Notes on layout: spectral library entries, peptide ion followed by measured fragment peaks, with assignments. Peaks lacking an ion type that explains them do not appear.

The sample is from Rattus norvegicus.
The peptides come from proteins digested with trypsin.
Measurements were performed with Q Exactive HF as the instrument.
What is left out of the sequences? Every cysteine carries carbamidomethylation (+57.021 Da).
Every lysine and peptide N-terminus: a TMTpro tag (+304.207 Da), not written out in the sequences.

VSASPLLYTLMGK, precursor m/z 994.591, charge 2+
[136.076]=108 = imm. Y
[305.215]=404 = tag ion
[343.162]=145 = int SASP
[376.288]=272 = a1
[404.283]=664 = b1
[451.320]=527 = y1
[491.315]=301 = b2
[508.342]=610 = y2
[562.353]=463 = b3
[621.388]=119 = a4
[631.376]=112 = b4-H2O
[639.383]=485 = y3
[649.385]=999 = b4
[752.465]=345 = y4
[831.527]=144 = a6
[853.514]=474 = y5
[859.521]=615 = b6
[944.612]=112 = a7
[972.607]=644 = b7
[1016.579]=535 = y6
[1129.665]=278 = y7
[1135.673]=352 = b8
[1218.711]=133 = b9-H2O
[1236.718]=286 = b9
[1331.793]=137 = b10-H2O
[1339.802]=494 = y9
[1349.806]=167 = b10
[1426.835]=139 = y10
[1480.842]=135 = b11
[1537.857]=91 = b12
[1584.903]=225 = y12
Match probability: 99%

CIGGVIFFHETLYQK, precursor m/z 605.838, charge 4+
[110.071]=298 = imm. H
[120.081]=173 = imm. F
[136.076]=599 = imm. Y
[305.214]=168 = tag ion
[451.320]=999 = y1
[465.245]=297 = b1
[562.352]=241 = y2-NH3
[579.379]=296 = y2
[635.350]=145 = b3
[692.372]=466 = b4
[742.442]=163 = y3
[763.445]=98 = a5
[791.440]=340 = b5
[904.524]=197 = b6
[1198.662]=159 = b8
[1222.677]=98 = y7
[1335.719]=144 = b9
[1464.763]=328 = b10
[1547.802]=451 = b11-H2O
[1565.811]=336 = b11
[1660.881]=95 = b12-H2O
Match probability: 99%

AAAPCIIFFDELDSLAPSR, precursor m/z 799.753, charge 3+
[112.087]=14 = imm. R-NH3
[120.081]=292 = imm. F
[158.092]=17 = y1-NH3
[167.082]=66 = int PS-H2O
[169.097]=14 = int AP
[175.119]=124 = y1
[185.092]=17 = int PS
[201.123]=15 = int SL
[230.096]=63 = int PC-CO
[233.165]=35 = int IF-CO
[235.108]=14 = int FD-CO
[245.077]=51 = int DE
[245.124]=19 = y2-NH3
[258.091]=102 = int PC
[261.160]=31 = int IF
[262.151]=20 = y2
[263.103]=44 = int FD
[267.149]=74 = int FF-CO
[295.144]=30 = int FF
[298.139]=21 = int LDS-H2O
[305.215]=23 = tag ion
[316.150]=15 = int LDS
[341.194]=20 = y3-H2O
[342.177]=143 = y3-NH3
[348.257]=47 = a1
[358.161]=26 = int DEL
[359.204]=481 = y3
[371.175]=52 = int PCI
[376.252]=82 = b1
[392.145]=53 = int FDE
[410.171]=70 = int FFD
[413.214]=46 = y4-NH3
[430.241]=302 = y4
[447.289]=186 = b2
[473.188]=14 = int DELD
[484.259]=23 = int PCII
[490.332]=37 = a3
[505.229]=18 = int FDEL
[518.326]=978 = b3
[523.256]=14 = int IFFD
[539.214]=33 = int FFDE
[543.325]=71 = y5
[612.348]=17 = y6-H2O
[615.379]=98 = b4
[630.358]=405 = y6
[727.376]=12 = y7-H2O
[745.384]=283 = y7
[747.415]=121 = a5
[775.409]=999 = b5
[840.460]=13 = y8-H2O
[858.468]=183 = y8
[860.499]=109 = a6
[888.493]=829 = b6
[969.503]=69 = y9-H2O
[973.584]=23 = a7
[987.511]=237 = y9
[1001.578]=500 = b7
[1084.521]=37 = y10-H2O
[1102.538]=370 = y10
[1120.657]=14 = a8
[1148.646]=140 = b8
[1231.596]=35 = y11-H2O
[1249.607]=440 = y11
[1295.717]=23 = b9
[1378.667]=36 = y12-H2O
[1396.676]=460 = y12
[1410.737]=14 = b10
[1509.760]=142 = y13
[1622.843]=17 = y14
Match probability: 99%

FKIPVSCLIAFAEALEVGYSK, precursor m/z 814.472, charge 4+
[120.081]=129 = imm. F
[136.076]=43 = imm. Y
[157.133]=16 = int IA-CO
[185.128]=19 = int IA
[191.118]=23 = int AF-CO
[201.087]=41 = int AE
[219.113]=35 = int AF
[243.134]=22 = int LE
[272.124]=20 = int AEA
[290.150]=12 = int AFA
[305.214]=21 = tag ion
[314.171]=11 = int EAL
[348.155]=26 = int FAE
[419.193]=20 = int AFAE
[451.320]=153 = y1
[452.283]=40 = b1
[538.352]=180 = y2
[701.415]=131 = y3
[758.437]=316 = y4
[857.505]=94 = y5
[884.586]=19 = b2
[986.548]=42 = y6
[997.669]=179 = b3
[1099.632]=14 = y7
[1193.790]=133 = b5
[1262.812]=18 = b6-H2O
[1280.823]=43 = b6
[1412.859]=18 = a7
[1422.842]=58 = b7-H2O
[1440.853]=280 = b7
[1525.943]=47 = a8
[1553.937]=719 = b8
[1639.027]=27 = a9
[1667.021]=631 = b9
[1738.057]=999 = b10
[1857.132]=42 = a11
[1885.127]=237 = b11
[1956.163]=157 = b12
[2085.207]=141 = b13
Match probability: 99%

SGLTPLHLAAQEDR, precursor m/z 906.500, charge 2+
[110.071]=22 = imm. H
[175.119]=79 = y1
[290.146]=21 = y2
[305.214]=29 = tag ion
[392.247]=33 = b1
[449.268]=20 = b2
[534.357]=22 = a3
[562.351]=57 = b3
[618.284]=21 = y5
[635.404]=13 = a4
[645.388]=10 = b4-H2O
[663.400]=82 = b4
[689.321]=41 = y6
[802.405]=36 = y7
[897.496]=44 = p-H2O^2
[939.464]=42 = y8
[1123.679]=19 = b8
[1132.577]=10 = y10-NH3
[1149.601]=169 = y10
[1194.716]=38 = b9
[1250.649]=55 = y11
[1265.756]=21 = b10
[1420.756]=53 = y13
[1522.861]=10 = b12
[1637.871]=48 = b13
[1811.993]=999 = p
Match probability: 99%